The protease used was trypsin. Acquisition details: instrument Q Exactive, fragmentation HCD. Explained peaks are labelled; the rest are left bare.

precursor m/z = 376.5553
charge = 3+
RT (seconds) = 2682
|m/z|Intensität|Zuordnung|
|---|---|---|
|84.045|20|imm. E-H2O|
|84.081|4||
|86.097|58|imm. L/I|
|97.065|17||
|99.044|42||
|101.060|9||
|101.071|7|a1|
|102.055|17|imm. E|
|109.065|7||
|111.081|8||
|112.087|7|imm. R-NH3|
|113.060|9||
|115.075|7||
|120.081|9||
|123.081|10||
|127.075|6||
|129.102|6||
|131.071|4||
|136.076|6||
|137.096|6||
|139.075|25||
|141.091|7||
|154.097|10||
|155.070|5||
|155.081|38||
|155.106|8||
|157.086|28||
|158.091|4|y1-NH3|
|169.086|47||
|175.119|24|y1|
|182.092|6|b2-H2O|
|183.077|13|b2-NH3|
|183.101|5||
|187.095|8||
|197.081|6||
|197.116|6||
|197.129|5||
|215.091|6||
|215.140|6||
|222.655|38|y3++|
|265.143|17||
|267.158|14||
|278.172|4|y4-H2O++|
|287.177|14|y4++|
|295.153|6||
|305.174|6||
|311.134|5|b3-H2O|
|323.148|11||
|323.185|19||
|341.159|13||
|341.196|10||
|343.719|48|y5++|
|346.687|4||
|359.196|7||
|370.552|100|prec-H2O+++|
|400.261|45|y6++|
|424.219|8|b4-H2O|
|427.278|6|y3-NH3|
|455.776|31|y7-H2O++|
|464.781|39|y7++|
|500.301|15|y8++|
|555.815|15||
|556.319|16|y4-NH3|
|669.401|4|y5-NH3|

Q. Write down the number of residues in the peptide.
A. 9 residues in total.

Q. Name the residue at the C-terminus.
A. R = arginine.

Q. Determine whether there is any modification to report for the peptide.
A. No modifications to list.

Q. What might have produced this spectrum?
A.
- QAEIIELRR (probable, 95%)